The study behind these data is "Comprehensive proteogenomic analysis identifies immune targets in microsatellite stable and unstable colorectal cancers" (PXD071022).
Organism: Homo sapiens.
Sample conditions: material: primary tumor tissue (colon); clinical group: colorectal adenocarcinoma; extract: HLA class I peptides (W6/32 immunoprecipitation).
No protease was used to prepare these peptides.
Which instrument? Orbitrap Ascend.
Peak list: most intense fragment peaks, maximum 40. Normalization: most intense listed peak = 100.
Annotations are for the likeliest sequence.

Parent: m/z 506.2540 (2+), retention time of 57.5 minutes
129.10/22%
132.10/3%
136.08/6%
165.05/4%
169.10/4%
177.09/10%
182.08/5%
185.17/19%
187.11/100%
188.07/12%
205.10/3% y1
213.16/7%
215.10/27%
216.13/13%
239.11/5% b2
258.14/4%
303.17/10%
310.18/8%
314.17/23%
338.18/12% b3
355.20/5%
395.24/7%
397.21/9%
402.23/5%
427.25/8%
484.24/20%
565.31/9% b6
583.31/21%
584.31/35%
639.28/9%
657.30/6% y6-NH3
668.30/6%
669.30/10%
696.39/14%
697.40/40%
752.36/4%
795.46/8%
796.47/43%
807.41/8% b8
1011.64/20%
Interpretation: THVLGGNQW, probability 90%
Calculated mass: 1010.4934 Da | Precursor error: +0.1 ppm | Precursor neutral mass: 1010.493 Da | Order not fixed by the main ion series: T1-H2, L4-G6, N7-Q8
Further peaks fit a co-eluting peptide: DVVIVSSKY (2+), giving y1 182.08, b2 215.10, y2 310.18, b3 314.17, y3 397.21, b4 427.25, y4 484.24, y5 583.31, y6 696.39, y7 795.46